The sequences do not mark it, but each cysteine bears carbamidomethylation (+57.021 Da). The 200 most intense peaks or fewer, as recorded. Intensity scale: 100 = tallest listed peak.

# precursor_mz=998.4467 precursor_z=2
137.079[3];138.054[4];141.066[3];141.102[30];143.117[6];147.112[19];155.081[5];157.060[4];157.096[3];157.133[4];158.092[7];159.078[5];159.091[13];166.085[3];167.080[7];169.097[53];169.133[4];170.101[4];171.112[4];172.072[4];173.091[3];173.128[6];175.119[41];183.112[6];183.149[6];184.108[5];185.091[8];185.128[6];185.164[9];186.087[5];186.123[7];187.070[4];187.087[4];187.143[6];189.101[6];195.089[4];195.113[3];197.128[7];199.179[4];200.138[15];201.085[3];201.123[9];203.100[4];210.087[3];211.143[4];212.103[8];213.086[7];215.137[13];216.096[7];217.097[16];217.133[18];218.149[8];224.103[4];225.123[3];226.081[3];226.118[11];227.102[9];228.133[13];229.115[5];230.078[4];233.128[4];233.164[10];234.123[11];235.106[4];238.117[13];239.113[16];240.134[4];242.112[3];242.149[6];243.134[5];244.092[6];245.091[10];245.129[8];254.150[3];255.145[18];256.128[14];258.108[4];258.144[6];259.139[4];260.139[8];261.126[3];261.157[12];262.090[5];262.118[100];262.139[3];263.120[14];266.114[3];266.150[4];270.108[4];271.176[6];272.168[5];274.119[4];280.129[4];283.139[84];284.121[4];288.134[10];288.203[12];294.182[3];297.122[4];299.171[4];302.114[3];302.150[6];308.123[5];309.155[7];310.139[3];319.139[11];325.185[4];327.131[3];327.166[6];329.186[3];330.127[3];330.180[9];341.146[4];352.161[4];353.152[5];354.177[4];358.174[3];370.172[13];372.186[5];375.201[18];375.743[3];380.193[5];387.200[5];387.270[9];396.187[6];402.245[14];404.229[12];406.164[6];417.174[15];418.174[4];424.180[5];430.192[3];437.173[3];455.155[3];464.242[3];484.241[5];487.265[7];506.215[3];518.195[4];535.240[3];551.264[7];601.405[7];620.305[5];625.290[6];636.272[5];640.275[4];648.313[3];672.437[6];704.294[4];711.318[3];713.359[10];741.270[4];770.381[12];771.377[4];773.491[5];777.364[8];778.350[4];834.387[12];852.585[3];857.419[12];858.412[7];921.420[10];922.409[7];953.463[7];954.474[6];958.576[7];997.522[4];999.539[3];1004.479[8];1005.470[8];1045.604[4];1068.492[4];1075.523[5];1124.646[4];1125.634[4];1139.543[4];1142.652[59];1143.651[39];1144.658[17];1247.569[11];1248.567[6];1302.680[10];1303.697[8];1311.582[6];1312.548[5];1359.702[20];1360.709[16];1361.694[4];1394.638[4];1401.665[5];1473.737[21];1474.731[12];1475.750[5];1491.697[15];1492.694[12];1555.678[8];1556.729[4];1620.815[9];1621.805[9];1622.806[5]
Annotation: 147.11 (y1) | 218.15 (y2) | 404.23 (y3) | 551.26 (y4) | 777.36 (y6) | 834.39 (y7) | 921.42 (y8) | 1068.49 (y9) | 1311.58 (y12) | 1555.68 (y14) | 778.35 (y14²⁺) | 159.08 (b2) | 256.13 (b3) | 327.17 (b4) | 200.14 (y2-H2O) | 201.12 (y2-NH3) | 387.20 (y3-NH3) | 487.27 (y4-CH4SO) | 713.36 (y6-CH4SO) | 770.38 (y7-CH4SO) | 857.42 (y8-CH4SO) | 1004.48 (y9-CH4SO) | 1075.52 (y10-CH4SO) | 1247.57 (y12-CH4SO) | 1394.64 (y13-CH4SO) | 1491.70 (y14-CH4SO) | 141.07 (b2-H2O) | 238.12 (b3-H2O) | 309.16 (b4-H2O) | 424.18 (b5-NH3) | 228.13 (a3) | 299.17 (a4) | 159.09 (W immonium) | 1248.57 (y12-CH4SO+i) | 1492.69 (y14-CH4SO+i)
Candidate: SAPANPFGDAFSGPEM(ox)WAK
ID confidence: good
Formula: C90H126N22O28S
Theoretical neutral mass: 1994.8833 Da
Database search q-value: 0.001

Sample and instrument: The protease used was trypsin. Fragmentation type: HCD.